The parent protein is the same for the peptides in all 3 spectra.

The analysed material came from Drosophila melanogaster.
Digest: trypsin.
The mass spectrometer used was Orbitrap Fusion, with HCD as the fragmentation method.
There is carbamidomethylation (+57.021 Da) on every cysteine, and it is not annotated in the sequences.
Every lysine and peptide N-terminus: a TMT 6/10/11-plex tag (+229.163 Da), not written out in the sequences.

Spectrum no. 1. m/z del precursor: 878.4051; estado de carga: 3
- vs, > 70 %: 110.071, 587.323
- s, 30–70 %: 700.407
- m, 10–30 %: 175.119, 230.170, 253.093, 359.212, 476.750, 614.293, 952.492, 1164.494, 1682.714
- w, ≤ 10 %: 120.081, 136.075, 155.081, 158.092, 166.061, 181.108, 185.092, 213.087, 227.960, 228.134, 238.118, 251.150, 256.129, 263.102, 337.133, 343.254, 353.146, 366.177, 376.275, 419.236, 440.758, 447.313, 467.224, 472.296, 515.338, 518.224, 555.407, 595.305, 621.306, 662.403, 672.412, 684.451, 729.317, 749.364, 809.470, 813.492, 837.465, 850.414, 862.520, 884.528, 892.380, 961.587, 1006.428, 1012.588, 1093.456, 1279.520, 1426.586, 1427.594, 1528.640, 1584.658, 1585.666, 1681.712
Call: ELDIHDPGTFDASNYDFYER - almost certain, 99%
Identified fragments: y1 = 175.119, y3 = 467.224, y4 = 614.293, y5 = 729.317, y6 = 892.380, y7 = 1006.428, y8 = 1093.456, y9 = 1164.494, y10 = 1279.520, y11 = 1426.586, y13 = 1584.658, y14 = 1681.712, b1 = 359.212, b2 = 472.296, b3 = 587.323, b4 = 700.407, b5 = 837.465, b5²⁺ = 419.236, b6 = 952.492, b6²⁺ = 476.750, y1-NH3 = 158.092, b9-H2O²⁺ = 595.305, a4 = 672.412, a5 = 809.470, int. PG = 155.081, int. DP-CO = 185.092, int. DP = 213.087, int. PGT-H2O = 238.118, int. IH = 251.150, int. HD = 253.093, int. PGT = 256.129, int. FD = 263.102, int. DIH = 366.177, int. PGTFD = 518.224, imm H = 110.071, imm F = 120.081, imm Y = 136.075, intact tag = 230.170, y11 iso1 = 1427.594, y13 iso1 = 1585.666, y14 iso1 = 1682.714

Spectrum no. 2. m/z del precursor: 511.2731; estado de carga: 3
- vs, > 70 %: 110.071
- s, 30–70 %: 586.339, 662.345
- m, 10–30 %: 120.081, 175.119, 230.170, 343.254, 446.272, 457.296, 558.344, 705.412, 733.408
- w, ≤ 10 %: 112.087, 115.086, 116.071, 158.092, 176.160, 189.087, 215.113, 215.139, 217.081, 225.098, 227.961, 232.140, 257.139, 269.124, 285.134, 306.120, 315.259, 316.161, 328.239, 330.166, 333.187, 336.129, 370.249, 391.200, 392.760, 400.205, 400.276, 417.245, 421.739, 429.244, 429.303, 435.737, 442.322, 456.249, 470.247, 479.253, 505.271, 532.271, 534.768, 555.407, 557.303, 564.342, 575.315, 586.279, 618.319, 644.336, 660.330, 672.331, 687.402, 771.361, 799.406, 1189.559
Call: LGGEFHSEITGR - almost certain, 99%
Identified fragments: y1 = 175.119, y2 = 232.140, y3 = 333.187, y4 = 446.272, y5 = 575.315, y6 = 662.345, y7 = 799.406, y7²⁺ = 400.205, y11 = 1189.559, b1 = 343.254, b2 = 400.276, b3 = 457.296, b4 = 586.339, b5 = 733.408, b6²⁺ = 435.737, b7²⁺ = 479.253, y1-NH3 = 158.092, y2-NH3 = 215.113, y3-NH3 = 316.161, y4-NH3 = 429.244, y5-H2O = 557.303, y6-H2O = 644.336, y7-H2O²⁺ = 391.200, y11-H2O²⁺ = 586.279, b7-H2O²⁺ = 470.247, b8-H2O²⁺ = 534.768, a1 = 315.259, a3 = 429.303, a4 = 558.344, a5 = 705.412, prec-H2O³⁺ = 505.271, int. SE-CO = 189.087, int. IT = 215.139, int. SE = 217.081, int. HS = 225.098, int. FH-CO = 257.139, int. FH = 285.134, int. SEI = 330.166, imm H = 110.071, imm R-NH3 = 112.087, imm F = 120.081, intact tag = 230.170

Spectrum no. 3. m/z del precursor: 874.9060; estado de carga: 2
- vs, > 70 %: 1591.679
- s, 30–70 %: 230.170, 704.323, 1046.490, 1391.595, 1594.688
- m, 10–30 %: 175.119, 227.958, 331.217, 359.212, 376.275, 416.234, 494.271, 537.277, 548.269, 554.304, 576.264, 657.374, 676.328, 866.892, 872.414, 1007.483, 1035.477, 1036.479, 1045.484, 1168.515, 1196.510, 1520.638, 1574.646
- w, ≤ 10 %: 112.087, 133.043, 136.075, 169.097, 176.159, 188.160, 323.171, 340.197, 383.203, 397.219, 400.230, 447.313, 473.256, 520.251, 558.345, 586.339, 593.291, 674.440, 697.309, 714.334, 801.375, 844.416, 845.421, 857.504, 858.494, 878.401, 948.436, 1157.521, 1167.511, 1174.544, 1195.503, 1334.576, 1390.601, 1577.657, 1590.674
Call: EGCQPAYCPGPAGR - almost certain, 99%
Identified fragments: y1 = 175.119, y4 = 400.230, y6 = 554.304, y7 = 714.334, y9 = 948.436, y10 = 1045.484, y13 = 1390.601, b1 = 359.212, b2 = 416.234, b3 = 576.264, b4 = 704.323, b5 = 801.375, b6 = 872.414, b7 = 1035.477, b8 = 1195.503, y4-NH3 = 383.203, y6-NH3 = 537.277, y7-NH3 = 697.309, a1 = 331.217, a3 = 548.269, a4 = 676.328, a6 = 844.416, a7 = 1007.483, a8 = 1167.511, int. PGPA = 323.171, imm R-NH3 = 112.087, imm C(cam) = 133.043, imm Y = 136.075, intact tag = 230.170, b8 iso1 = 1196.510

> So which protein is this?
No-mechanoreceptor potential A long isoform (nompA, Q9BMD5).